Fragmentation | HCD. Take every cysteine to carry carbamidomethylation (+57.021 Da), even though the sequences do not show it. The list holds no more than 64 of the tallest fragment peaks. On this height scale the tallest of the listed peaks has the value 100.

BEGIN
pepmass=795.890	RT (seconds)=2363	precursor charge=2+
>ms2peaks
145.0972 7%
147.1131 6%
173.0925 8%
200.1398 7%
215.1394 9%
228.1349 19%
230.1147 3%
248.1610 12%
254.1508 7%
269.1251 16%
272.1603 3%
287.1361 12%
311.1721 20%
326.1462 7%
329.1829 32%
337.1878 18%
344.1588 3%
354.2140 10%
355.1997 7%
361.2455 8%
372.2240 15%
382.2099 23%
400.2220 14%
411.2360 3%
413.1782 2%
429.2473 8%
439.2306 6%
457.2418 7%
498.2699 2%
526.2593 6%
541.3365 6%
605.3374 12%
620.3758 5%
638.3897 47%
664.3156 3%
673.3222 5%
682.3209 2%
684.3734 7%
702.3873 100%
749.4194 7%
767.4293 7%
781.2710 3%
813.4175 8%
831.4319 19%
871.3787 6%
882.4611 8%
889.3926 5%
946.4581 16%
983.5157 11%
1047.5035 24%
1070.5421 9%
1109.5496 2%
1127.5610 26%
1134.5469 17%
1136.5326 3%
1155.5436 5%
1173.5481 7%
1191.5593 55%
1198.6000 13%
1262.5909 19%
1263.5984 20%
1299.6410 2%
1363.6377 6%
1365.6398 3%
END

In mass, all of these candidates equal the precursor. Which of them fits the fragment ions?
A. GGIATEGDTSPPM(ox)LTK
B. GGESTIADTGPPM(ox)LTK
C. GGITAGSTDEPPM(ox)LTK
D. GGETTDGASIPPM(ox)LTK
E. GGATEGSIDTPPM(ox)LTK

Chosen: C (GGITAGSTDEPPM(ox)LTK). Count of matched b and y ions: 11 for A, 6 for B, 18 for C, 6 for D and 8 for E.

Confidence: high
Peak labels: 702.39 is y6 | 1191.56 is y11 | 638.39 is y6-CH4SO | 329.18 is b4 | 1127.56 is y11-CH4SO | 1047.50 is y9 | 382.21 is b5-H2O | 311.17 is b4-H2O | 1263.60 is y12 isotope | 1262.59 is y12 | 228.13 is b3 | 831.43 is y7 | 1134.55 is y10 | 946.46 is y8 | 372.22 is a5 | 400.22 is b5 | 1198.60 is y12-CH4SO | 605.34 is y5 | 248.16 is y2 | 1070.54 is y10-CH4SO | 215.14 is int IT | 173.09 is int TA | 813.42 is y7-H2O | 361.25 is y3 | 429.25 is a6 | 882.46 is y8-CH4SO | 457.24 is b6 | 145.10 is int TA-CO | 254.15 is int GIT-H2O | 200.14 is a3 | 684.37 is y6-H2O | 767.43 is y7-CH4SO | 1173.55 is y11-H2O | 439.23 is b6-H2O | 871.38 is b10-H2O | 147.11 is y1 | 541.34 is y5-CH4SO | 526.26 is b7-H2O | 1363.64 is y13 | 889.39 is b10 | 673.32 is y13-H2O++ | 272.16 is int GIT | 230.11 is int TAG | 1299.64 is y13-CH4SO | 682.32 is y13++